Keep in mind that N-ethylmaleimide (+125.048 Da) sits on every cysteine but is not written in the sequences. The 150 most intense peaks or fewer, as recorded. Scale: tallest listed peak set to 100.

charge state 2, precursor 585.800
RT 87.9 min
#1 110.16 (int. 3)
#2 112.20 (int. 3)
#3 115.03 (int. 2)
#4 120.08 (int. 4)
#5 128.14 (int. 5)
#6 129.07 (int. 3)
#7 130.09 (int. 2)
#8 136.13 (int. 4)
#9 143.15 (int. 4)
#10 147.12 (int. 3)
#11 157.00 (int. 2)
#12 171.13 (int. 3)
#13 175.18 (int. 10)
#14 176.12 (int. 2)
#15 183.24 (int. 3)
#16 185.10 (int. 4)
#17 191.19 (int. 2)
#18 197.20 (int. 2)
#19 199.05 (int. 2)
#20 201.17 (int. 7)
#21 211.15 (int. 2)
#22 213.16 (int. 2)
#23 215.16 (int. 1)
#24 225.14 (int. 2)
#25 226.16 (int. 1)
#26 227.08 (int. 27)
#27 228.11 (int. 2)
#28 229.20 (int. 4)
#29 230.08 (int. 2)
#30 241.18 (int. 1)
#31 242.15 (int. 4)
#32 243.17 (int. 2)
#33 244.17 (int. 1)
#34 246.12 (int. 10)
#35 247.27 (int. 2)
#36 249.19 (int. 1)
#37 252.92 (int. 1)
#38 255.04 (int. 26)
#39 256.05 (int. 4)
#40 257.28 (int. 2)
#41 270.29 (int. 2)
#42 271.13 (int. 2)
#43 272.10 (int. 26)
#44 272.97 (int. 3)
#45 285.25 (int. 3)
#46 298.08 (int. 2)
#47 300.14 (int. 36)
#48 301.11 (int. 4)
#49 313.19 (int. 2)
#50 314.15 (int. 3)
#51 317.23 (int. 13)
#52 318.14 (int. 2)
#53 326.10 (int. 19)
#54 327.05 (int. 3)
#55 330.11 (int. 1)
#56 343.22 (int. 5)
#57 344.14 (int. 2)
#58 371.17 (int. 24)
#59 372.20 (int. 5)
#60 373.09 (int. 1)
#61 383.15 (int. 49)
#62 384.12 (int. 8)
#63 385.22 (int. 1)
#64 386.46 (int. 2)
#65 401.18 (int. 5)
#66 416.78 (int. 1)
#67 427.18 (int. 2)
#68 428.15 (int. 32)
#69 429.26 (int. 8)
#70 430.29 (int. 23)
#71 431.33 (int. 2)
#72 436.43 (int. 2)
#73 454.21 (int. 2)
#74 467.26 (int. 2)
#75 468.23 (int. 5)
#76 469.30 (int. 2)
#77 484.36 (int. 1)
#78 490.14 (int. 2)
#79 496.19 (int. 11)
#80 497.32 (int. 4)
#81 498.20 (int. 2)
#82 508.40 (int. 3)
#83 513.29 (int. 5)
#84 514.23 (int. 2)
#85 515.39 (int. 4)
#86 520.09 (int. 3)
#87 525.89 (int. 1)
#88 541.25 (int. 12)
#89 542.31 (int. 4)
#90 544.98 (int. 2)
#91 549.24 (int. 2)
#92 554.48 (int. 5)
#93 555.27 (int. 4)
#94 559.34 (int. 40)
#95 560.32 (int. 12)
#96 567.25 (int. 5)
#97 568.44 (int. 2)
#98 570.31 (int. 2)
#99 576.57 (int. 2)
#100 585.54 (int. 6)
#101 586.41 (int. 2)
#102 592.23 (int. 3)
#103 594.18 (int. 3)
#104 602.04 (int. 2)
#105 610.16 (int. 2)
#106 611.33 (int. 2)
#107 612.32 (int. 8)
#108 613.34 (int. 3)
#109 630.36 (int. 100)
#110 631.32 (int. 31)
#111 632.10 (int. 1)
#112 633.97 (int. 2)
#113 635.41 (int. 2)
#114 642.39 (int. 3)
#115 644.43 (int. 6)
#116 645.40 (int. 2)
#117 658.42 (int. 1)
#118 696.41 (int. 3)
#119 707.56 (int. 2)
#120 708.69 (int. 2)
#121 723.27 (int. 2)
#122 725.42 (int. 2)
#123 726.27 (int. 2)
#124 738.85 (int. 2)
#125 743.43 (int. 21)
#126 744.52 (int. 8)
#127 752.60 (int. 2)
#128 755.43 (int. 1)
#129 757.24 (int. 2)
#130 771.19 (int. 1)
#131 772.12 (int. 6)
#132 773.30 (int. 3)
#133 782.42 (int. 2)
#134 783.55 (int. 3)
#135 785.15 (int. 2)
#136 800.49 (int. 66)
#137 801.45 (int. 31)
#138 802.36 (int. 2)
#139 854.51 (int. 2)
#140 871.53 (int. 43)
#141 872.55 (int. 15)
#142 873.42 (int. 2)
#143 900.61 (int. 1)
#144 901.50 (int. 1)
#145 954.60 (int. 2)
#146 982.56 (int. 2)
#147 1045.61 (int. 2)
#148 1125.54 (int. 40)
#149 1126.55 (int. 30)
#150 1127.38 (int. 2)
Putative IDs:
* CAAGLAELAAR (prob. 0.99)
Mods: only the fixed ones; Elemental formula: C49H83N15O16S; Theoretical neutral mass: 1169.5863 Da; Share of listed intensity explained: 55%; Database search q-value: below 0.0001
Ion assignments:
mz,ion
175.18,y1
201.17,a1
229.20,y2-NH3
246.12,y2
272.10,a2
300.14,b2
317.23,y3
343.22,a3
371.17,b3
428.15,b4
429.26,b4 isotope
430.29,y4
431.33,y4 isotope
513.29,a5
541.25,b5
559.34,y5
560.32,y5 isotope
612.32,b6
630.36,y6
631.32,y6 isotope
743.43,y7
744.52,y7 isotope
782.42,y8-H2O
783.55,y8-NH3
800.49,y8
801.45,y8 isotope
871.53,y9
872.55,y9 isotope

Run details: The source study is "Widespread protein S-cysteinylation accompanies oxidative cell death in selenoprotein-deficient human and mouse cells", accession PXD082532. Species in the dataset: Homo sapiens and Mus musculus. Recorded for this sample: extract: in-gel tryptic digest. Proteolysis was carried out with trypsin. MS instrument: Orbitrap Fusion Lumos | fragmentation: HCD. Fragment masses are of low resolution, good to about 0.5 m/z.